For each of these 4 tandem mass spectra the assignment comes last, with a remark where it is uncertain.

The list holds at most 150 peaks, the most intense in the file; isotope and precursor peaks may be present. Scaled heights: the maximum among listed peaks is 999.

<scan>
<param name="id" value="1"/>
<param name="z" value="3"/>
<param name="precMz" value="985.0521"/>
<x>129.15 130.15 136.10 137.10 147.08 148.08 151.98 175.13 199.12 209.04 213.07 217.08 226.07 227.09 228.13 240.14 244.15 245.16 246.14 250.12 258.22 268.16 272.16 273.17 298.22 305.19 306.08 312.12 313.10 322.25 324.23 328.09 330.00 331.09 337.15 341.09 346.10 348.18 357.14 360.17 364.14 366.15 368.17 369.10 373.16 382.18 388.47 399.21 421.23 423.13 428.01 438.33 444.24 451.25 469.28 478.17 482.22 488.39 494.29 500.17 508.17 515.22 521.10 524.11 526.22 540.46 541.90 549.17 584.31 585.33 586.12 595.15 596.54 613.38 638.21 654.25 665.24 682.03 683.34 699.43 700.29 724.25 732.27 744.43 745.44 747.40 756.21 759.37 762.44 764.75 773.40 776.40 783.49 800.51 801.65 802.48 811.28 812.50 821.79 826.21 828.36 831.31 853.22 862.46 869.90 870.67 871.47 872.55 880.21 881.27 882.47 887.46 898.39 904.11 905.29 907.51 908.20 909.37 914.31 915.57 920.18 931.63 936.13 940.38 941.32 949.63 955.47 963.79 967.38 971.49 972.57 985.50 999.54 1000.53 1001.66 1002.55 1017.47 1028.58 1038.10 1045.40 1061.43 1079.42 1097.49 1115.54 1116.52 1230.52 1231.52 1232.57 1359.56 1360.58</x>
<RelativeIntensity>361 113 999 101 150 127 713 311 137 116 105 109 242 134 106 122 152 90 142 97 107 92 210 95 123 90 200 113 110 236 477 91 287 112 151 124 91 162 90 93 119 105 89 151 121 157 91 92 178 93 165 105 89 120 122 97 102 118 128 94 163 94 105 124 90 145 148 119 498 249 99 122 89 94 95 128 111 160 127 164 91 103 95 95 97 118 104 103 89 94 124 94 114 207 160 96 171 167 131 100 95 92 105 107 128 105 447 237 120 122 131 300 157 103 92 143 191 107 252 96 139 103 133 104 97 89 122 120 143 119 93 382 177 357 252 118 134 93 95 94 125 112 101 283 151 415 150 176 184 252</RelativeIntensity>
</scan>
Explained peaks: 175.13 y(1)+; 322.25 y(2)+; 584.31 y(4)+; 699.43 y(5)+; 800.51 y(6)+; 871.47 y(7)+; 1000.53 y(8)+; 1115.54 y(9)+; 1230.52 y(10)+; 1359.56 y(11)+; 744.43 y(12)++; 324.23 b(2)+; 1097.49 b(10)+; 862.46 b(15)++; 305.19 y(2)-NH3+; 451.25 b(4)-H3PO4+; 1028.58 b(19)-H3PO4++; 129.15 a(1)+; 421.23 b(3)+ or y(3)+; 549.17 b(4)+ or b(10)++; 136.10 imm. Y; 585.33 y(4)+ isotope; 700.29 y(5)+ isotope; 872.55 y(7)+ isotope; 1001.66 y(8)+ isotope; 1116.52 y(9)+ isotope; 1231.52 y(10)+ isotope
Interpretation: RS(+79.97)PQGSSESTSS(+79.97)DKEDDEATDYVFR
ID confidence: less likely, 25%
Other contenders: RSPQGS(+79.97)SESTSS(+79.97)DKEDDEATDYVFR - less likely, 20%; RS(+79.97)PQGSSESTS(+79.97)SDKEDDEATDYVFR - less likely, 15%; RS(+79.97)PQGSSEST(+79.97)SSDKEDDEATDYVFR - less likely, 10%; other - less likely, 30%
The doubt is over which residue is modified.
Observed mass: 2952.134 Da

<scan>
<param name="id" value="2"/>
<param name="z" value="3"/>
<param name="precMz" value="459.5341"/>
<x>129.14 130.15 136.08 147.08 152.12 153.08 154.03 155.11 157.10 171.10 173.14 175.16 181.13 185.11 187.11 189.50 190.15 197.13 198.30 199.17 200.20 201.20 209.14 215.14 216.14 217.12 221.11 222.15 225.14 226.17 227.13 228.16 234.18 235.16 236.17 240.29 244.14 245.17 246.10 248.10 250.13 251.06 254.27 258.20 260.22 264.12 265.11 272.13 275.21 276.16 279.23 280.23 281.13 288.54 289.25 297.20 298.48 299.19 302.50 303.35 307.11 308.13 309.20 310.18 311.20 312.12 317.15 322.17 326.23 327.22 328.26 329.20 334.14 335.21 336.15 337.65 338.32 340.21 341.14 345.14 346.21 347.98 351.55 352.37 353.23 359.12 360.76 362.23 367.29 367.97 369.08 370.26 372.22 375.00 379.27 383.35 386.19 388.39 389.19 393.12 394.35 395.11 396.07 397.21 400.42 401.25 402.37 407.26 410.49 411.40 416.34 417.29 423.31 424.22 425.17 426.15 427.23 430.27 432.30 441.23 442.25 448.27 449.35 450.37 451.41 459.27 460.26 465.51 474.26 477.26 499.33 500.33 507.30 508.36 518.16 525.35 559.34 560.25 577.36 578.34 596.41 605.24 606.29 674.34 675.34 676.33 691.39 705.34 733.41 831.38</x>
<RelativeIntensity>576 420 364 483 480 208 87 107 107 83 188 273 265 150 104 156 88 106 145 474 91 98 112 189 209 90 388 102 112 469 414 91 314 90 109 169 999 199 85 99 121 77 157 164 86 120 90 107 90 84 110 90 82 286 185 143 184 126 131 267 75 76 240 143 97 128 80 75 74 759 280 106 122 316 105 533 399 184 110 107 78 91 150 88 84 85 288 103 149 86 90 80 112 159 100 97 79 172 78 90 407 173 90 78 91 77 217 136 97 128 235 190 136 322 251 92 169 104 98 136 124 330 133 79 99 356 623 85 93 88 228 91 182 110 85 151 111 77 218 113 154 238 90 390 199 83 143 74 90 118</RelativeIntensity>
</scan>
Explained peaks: 147.08 y(1)+; 234.18 y(2)+; 335.21 y(3)+; 448.27 y(4)+; 577.36 y(5)+; 289.25 y(5)++; 674.34 y(6)+; 337.65 y(6)++; 244.14 b(2)+; 317.15 y(3)-H2O+; 226.17 b(2)-H2O+; 327.22 b(3)-H3PO4+; 424.22 b(4)-H3PO4+; 129.14 a(1)+ or y(1)-H2O+; 216.14 a(2)+ or y(2)-H2O+; 449.35 y(4)+ isotope; 675.34 y(6)+ isotope
Interpretation: RST(+79.97)PT(+79.97)PELTSK
ID confidence: more likely than not, 80%
Other contenders: RS(+79.97)TPT(+79.97)PELTSK - less likely, 15%
The doubt is over which residue is modified.
Protein: SH3-containing GRB2-like protein 3-interacting protein 1 (Sgip1, Q8VD37); Observed mass: 1375.580 Da

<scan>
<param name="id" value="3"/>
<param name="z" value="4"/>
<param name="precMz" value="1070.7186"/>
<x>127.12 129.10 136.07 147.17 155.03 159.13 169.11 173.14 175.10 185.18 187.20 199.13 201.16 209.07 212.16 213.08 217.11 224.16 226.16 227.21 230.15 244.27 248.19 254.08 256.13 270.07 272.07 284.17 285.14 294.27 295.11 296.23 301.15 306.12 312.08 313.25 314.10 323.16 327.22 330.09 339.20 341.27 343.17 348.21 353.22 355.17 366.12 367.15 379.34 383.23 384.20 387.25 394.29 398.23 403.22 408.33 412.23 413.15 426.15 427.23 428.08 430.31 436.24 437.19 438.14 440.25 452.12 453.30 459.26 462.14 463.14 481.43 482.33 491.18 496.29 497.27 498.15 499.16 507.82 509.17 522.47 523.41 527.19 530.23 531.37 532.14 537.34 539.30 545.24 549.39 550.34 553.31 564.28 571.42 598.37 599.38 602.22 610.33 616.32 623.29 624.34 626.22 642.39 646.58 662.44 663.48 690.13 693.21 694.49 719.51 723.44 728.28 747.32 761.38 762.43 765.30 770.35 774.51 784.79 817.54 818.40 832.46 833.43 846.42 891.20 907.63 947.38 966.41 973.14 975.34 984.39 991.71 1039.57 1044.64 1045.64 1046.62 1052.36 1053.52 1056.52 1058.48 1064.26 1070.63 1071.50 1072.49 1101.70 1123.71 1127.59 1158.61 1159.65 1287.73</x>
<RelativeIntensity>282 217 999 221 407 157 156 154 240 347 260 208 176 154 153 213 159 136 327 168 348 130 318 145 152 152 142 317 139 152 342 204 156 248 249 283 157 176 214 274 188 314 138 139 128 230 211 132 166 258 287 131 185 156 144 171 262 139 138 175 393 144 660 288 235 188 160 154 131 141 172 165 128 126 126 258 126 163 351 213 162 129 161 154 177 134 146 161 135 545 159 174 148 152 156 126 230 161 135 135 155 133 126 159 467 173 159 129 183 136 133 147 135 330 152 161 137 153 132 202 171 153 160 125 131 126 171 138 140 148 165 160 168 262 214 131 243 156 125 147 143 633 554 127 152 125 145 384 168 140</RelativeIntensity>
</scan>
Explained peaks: no assignments
Interpretation: no reliable match
Observed mass: 4278.845 Da

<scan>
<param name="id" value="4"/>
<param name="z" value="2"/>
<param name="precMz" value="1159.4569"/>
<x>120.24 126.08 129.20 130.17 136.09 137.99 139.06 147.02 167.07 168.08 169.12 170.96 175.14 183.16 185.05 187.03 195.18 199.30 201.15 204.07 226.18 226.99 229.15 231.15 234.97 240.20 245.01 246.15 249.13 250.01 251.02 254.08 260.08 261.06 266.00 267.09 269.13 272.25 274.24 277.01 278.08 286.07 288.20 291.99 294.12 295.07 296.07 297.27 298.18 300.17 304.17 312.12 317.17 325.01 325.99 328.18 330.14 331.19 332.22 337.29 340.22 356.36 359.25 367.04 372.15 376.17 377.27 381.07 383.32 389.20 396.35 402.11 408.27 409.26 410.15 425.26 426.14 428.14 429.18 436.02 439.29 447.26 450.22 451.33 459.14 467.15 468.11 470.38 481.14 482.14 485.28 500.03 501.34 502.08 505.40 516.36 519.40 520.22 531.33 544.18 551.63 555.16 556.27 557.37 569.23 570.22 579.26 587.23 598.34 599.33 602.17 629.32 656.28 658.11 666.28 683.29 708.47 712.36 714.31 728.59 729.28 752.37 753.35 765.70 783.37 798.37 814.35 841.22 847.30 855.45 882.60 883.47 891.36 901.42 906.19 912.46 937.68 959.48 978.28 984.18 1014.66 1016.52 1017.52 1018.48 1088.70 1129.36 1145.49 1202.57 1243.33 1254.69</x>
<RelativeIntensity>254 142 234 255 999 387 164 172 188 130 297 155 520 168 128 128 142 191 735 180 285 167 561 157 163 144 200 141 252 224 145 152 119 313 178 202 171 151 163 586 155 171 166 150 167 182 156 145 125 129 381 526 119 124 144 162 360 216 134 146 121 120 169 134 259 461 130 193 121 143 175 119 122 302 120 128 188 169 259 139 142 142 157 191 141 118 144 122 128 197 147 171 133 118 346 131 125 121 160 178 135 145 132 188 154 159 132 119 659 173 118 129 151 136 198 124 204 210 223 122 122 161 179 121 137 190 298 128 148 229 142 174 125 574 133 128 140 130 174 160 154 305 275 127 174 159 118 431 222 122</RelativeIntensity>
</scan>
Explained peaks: 175.14 y(1)+; 304.17 y(2)+; 451.33 y(3)+; 598.34 y(4)+; 814.35 y(6)+; 901.42 y(7)+; 1016.52 y(8)+; 1145.49 y(9)+; 1202.57 y(10)+; 229.15 b(2)+; 376.17 b(3)+; 505.40 b(4)+; 201.15 a(2)+; 377.27 b(3)+ isotope; 599.33 y(4)+ isotope
Interpretation: DLFELDS(+79.97)SEGEDSTDFFER
ID confidence: more likely than not, 65%
Other contenders: DLFELDSS(+79.97)EGEDSTDFFER - less likely, 35%
The doubt is over which residue is modified.
Protein: Nucleolar complex protein 2 homolog (Noc2l, Q9WV70); Observed mass: 2316.899 Da

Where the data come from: Source organism: Mus musculus. Spectrometer: Orbitrap Fusion Lumos. Fragment masses are of low resolution, good to about 0.5 m/z.